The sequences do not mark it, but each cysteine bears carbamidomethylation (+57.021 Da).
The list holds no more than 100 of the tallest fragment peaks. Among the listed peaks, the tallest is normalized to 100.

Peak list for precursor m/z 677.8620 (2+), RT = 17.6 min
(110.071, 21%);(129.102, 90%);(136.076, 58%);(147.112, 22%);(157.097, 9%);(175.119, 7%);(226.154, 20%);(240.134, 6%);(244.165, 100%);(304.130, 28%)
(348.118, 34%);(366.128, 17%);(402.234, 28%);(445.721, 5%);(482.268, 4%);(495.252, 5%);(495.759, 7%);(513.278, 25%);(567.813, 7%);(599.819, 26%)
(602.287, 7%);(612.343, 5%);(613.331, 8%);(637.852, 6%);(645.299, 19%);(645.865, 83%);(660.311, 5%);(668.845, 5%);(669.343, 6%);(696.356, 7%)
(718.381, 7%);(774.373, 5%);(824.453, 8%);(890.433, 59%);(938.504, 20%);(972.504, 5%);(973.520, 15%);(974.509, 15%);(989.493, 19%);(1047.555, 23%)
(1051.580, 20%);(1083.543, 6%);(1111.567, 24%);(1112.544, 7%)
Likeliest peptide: GVM(+15.99)LNKDVTHPK - firm, 99%
Modifications: oxidation on M3
Chemical formula: C58H99N17O18S
Calculated monoisotopic mass: 1353.7075 Da
Mass error: +1.5 ppm
Cleavages seen: 10 of 11
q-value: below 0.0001
From protein: T-complex protein 1 subunit gamma (A0A7M6UMW5)
Residues: 220-231
Protein's organism: Nasonia vitripennis
Residues the ladder does not order: G1-V2
Matched peaks: Imm-H 110.071, a2 129.102, y1 147.112, b2 157.097, y2-18 226.154, b3-64 240.134, y2 244.165, b3 304.130, y4 482.268, y10-64^2+ 567.813, y10^2+ 599.819, prec-18^2+ 668.845, prec-17^2+ 669.343, y6 696.356, b7 774.373, y7 824.453, y8 938.504, b9 974.509, b10-64 1047.555, y9 1051.580, b10 1111.567

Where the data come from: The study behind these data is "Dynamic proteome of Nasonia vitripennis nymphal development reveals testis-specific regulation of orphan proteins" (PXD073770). organism=Nasonia vitripennis. The protease used was trypsin. Analysis was carried out on Q Exactive HF.